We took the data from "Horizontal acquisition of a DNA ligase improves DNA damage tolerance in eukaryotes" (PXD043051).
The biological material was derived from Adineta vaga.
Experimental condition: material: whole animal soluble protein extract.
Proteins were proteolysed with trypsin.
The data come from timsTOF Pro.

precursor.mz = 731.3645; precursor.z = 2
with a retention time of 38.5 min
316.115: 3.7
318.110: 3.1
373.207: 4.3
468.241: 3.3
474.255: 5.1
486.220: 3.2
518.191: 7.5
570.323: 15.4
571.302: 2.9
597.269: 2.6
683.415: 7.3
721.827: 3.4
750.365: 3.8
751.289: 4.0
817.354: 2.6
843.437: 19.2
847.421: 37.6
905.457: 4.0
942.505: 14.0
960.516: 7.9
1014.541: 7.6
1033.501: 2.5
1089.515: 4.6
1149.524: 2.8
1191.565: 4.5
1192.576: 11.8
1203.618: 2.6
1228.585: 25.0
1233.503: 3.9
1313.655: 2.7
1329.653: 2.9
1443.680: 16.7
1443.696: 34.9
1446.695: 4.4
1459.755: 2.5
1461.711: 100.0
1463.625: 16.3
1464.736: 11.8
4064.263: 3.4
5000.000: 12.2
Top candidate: EEDKLPFETPEK
P(correct): 0.99
Mass error: +7.5 ppm
Intensity explained: 43%
Bonds covered: 6 of 11
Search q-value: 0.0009
Neutral mass: 1460.714 Da
Order taken from the database: D3-K4, F7-E8, P10-K12
Assignments: y3 373.21; y4 474.26; b8-NH3²⁺ 486.22; y6 750.37; y7 847.42; y8-H2O 942.51; y8 960.52; b9 1089.52; y10 1203.62; p 1461.71